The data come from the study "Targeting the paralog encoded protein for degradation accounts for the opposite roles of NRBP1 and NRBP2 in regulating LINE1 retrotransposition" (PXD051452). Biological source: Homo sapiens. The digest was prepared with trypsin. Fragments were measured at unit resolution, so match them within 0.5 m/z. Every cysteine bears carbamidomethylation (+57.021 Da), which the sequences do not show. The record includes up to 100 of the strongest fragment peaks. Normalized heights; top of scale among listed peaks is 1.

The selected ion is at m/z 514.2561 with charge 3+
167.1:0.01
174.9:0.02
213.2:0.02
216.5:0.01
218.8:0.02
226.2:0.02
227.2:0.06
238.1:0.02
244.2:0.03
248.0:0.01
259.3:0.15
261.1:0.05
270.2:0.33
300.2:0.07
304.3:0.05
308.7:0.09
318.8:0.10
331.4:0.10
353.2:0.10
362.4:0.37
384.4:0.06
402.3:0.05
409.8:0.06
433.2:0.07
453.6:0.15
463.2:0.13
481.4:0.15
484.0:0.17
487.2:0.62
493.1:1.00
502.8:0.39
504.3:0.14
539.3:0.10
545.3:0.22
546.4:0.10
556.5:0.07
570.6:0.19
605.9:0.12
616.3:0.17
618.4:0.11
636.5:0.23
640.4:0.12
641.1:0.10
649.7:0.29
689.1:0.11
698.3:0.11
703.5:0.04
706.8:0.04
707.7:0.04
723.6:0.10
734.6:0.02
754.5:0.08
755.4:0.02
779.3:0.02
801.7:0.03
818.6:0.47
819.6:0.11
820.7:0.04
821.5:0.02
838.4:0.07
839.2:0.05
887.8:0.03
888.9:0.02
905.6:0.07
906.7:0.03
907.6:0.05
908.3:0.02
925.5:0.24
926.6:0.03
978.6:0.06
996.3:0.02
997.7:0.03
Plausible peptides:
#1 M(+15.99)RQIASDSPHASPK 99%
Modified residues: oxidation on M1; Molecular formula: C63H105N21O22S; Error: +0.1 ppm; Intensity explained: 65%; Backbone bonds with an ion: 11 of 13; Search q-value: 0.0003; From protein: Protein TANC2 (TANC2, Q9HCD6); Order not shown by the fragments: M1-R2, Q3-I4
Fragment annotation: b9-18^2 = 493.1, b7 = 818.6, y7^2 = 362.4, y5^2 = 270.2, b12^2 = 649.7, y9 = 925.5, y6 = 636.5, b4 = 545.3, b10^2 = 570.6, b5 = 616.3, b8^2 = 453.6, y9^2 = 463.2, b11^2 = 605.9, b12-18^2 = 640.4, y6-18 = 618.4, b13^2 = 698.3, b7 isotope = 819.6, b4 isotope = 546.4, y3 = 331.4, y7 = 723.6, y6^2 = 318.8, y5 = 539.3, b5^2 = 308.7, b8 = 905.6, y8 = 838.4, y2-17 = 227.2, b7^2 = 409.8, b2 = 304.3, y4 = 402.3, b6 = 703.5, b8 isotope = 906.7, y2 = 244.2, y9 isotope = 926.6, y2-18 = 226.2